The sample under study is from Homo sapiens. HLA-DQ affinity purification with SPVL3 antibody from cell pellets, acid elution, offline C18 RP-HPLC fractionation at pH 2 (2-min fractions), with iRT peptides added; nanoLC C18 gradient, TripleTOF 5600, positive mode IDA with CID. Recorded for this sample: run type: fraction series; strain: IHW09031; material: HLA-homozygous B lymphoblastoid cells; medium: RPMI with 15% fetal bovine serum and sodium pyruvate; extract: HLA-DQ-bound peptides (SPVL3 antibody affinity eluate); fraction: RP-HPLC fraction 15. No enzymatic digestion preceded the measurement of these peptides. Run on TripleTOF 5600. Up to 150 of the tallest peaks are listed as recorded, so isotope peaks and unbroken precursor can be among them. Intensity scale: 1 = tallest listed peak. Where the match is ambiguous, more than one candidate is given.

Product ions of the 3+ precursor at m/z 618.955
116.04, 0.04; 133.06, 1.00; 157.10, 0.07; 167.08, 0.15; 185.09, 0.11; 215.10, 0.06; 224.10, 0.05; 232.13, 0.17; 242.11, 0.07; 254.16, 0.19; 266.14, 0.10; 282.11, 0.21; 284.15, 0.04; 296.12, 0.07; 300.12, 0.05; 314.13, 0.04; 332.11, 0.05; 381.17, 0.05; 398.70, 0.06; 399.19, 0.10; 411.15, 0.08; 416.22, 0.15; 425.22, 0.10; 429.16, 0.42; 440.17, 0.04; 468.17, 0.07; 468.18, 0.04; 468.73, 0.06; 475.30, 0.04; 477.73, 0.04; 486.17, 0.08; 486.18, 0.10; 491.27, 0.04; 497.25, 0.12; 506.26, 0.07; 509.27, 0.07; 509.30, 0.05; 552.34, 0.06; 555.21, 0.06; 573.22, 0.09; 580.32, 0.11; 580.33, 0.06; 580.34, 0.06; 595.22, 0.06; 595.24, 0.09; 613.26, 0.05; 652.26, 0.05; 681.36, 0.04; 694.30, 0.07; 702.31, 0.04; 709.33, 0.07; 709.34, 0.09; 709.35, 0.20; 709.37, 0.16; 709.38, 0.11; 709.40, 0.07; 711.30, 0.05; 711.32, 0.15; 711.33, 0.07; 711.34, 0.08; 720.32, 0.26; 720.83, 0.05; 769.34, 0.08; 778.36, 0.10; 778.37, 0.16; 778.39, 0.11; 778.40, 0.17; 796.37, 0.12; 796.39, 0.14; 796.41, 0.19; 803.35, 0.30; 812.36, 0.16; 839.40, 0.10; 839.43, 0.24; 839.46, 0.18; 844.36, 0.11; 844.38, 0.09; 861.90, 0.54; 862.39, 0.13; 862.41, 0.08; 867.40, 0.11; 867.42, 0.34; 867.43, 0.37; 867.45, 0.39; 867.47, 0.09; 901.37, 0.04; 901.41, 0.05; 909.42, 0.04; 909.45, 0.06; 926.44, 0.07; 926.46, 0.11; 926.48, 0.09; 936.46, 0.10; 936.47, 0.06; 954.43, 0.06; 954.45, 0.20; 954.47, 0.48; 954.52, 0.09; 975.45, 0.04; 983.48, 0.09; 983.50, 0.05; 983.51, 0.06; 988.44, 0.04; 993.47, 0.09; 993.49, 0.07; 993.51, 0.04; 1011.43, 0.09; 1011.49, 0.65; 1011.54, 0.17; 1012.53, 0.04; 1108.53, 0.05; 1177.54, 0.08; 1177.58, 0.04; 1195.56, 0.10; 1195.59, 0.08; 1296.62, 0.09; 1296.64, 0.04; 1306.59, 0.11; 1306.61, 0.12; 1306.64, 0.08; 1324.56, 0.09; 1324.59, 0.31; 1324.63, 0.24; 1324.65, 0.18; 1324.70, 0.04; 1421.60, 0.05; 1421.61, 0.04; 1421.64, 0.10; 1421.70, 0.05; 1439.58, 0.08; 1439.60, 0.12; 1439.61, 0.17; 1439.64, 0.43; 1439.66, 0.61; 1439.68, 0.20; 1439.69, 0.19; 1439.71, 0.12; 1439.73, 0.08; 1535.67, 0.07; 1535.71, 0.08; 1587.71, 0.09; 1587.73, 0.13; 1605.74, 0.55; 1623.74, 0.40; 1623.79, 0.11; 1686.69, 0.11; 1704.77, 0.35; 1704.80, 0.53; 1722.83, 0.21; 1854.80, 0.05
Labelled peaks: 133.06 y(1), 232.13 y(2), 416.22 y(4), 844.36 y(8), 901.37 y(9), 988.44 y(10), 254.16 b(2), 509.27 b(5), 580.32 b(6), 709.37 b(7), 796.39 b(8), 398.70 b(8)++, 867.43 b(9), 954.47 b(10), 477.73 b(10)++, 1011.49 b(11), 506.26 b(11)++, 1108.53 b(12), 1195.56 b(13), 1324.63 b(14), 1439.64 b(15), 720.32 b(15)++, 1623.74 b(17), 812.36 b(17)++, 1722.83 b(18), 861.90 b(18)++, 116.04 y(1)-NH3, 215.10 y(2)-NH3, 399.19 y(4)-NH3, 491.27 b(5)-H2O, 778.39 b(8)-H2O, 425.22 b(9)-H2O++, 936.46 b(10)-H2O, 468.73 b(10)-H2O++, 993.47 b(11)-H2O, 497.25 b(11)-H2O++, 1177.54 b(13)-H2O, 1306.61 b(14)-H2O, 1421.64 b(15)-H2O, 711.32 b(15)-H2O++, 1605.74 b(17)-H2O, 803.35 b(17)-H2O++, 1704.80 b(18)-H2O, 681.36 a(7), 839.43 a(9), 926.46 a(10), 983.50 a(11), 1296.62 a(14), 613.26 prec-NH3+++, 157.10 internal PS-CO, 167.08 internal PS-H2O, 185.09 internal PS, 224.10 internal SGP-H2O, 242.11 internal SGP, 282.11 internal DPS-H2O, 284.15 internal PSV, 296.12 internal PSE-H2O, 300.12 internal DPS, 314.13 internal PSE, 332.11 internal SED, 429.16 internal PSED, 720.83 b(15)++ M+1, 862.39 b(18)++ M+1, 862.41 b(18)++ M+1
Possible identities:
* RPGPTAESASGPSEDPSVN (0.99)
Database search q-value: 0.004; Observed mass: 1853.843 Da; Residues the ladder does not order: R1-P2, G3-T5, P16-S17